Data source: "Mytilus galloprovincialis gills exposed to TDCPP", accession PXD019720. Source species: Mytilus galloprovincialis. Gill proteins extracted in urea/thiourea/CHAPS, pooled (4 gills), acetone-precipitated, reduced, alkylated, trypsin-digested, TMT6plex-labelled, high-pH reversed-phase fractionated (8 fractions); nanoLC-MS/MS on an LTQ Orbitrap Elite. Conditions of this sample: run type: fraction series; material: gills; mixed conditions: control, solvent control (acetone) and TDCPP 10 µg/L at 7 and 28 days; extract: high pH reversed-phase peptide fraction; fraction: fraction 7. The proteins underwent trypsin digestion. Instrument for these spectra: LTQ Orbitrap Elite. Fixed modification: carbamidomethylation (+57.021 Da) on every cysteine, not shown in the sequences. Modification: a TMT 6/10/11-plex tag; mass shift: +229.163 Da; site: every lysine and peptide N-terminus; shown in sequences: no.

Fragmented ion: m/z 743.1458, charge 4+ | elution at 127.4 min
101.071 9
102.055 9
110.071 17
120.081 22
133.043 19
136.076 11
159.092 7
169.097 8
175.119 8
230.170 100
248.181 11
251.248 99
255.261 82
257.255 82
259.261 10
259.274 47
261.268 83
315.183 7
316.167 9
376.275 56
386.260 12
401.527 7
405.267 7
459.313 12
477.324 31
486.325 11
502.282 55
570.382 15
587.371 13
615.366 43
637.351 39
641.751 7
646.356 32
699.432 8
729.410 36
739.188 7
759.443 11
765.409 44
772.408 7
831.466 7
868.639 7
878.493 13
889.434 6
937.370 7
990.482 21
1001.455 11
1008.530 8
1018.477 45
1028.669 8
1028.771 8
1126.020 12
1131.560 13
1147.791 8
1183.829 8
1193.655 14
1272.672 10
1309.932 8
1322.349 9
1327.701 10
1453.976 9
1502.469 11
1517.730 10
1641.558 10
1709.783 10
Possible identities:
1. GTNLNCELCQKPAFIQCTK (prob. 99%)
Modifications: only the fixed ones
Calculated monoisotopic mass: 2968.5541 Da
Explained intensity: 48%
Protein match: MYND-type domain-containing protein (MGAL_10B087247, A0A8B6FE35)
Residues: 11-29
Measured neutral mass: 2968.554 Da
Residues whose order the peaks leave open: G1-N3, C9-K11, P12-F14
Ions assigned: 101.071: imm Q; 102.055: imm E; 120.081: imm F; 133.043: imm C(cam); 230.170: whole tag; 316.167: PAF internal; 376.275: y1; 459.313: y2-H2O; 477.324: y2; 502.282: b3; 587.371: a4; 615.366: b4; 637.351: y3; 646.356: CQK internal; 729.410: b5; 765.409: y4; 831.466: y10-NH3²⁺; 878.493: y5; 889.434: b6; 990.482: a7; 1001.455: b7-NH3; 1008.530: y6-NH3; 1018.477: b7; 1131.560: b8; 1193.655: y8